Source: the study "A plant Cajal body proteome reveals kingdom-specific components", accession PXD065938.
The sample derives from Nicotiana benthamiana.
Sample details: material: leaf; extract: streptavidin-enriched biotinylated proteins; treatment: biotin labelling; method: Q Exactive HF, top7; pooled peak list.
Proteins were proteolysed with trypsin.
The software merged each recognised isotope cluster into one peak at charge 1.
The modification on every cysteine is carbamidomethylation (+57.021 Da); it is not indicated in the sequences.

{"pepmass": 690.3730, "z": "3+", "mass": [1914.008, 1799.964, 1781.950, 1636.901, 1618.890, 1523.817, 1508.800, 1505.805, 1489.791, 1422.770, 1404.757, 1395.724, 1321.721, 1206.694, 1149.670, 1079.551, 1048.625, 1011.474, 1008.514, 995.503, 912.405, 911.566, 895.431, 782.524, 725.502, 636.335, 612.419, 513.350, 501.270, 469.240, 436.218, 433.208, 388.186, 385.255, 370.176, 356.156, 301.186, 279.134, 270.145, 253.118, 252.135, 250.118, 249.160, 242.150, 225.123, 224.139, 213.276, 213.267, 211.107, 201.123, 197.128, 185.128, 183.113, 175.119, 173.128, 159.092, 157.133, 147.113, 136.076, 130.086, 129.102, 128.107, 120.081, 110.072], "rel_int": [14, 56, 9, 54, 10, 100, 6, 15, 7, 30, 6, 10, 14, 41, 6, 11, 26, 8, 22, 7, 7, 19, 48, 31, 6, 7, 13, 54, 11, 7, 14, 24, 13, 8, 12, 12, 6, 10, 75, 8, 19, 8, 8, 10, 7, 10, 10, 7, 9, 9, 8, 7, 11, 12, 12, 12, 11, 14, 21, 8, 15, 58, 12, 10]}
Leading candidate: (ac)-LNYLTTDGTHEGLVPLRK, probability 80%
Annotation: 1523.817 = y14 | 270.145 = b2 | 128.107 = a1 | 1799.964 = y16 | 513.350 = y4 | 1636.901 = y15 | 1206.694 = y11 | 782.524 = y7 | 1422.770 = y13 | 1048.625 = y9 | 433.208 = b3 | 136.076 = immonium Y | 911.566 = y8 | 252.135 = b2-H2O | 129.102 = y1-H2O | 1505.805 = y14-H2O | 147.113 = y1 | 1321.721 = y12 | 1914.008 = y17 | 612.419 = y5 | 1618.890 = y15-H2O | 242.150 = a2 | 110.072 = immonium H | 1781.950 = y16-H2O | 197.128 = int. VP | 253.118 = b2-NH3 | 130.086 = y1-NH3 | 1149.670 = y10 | 725.502 = y6 | 1404.757 = y13-H2O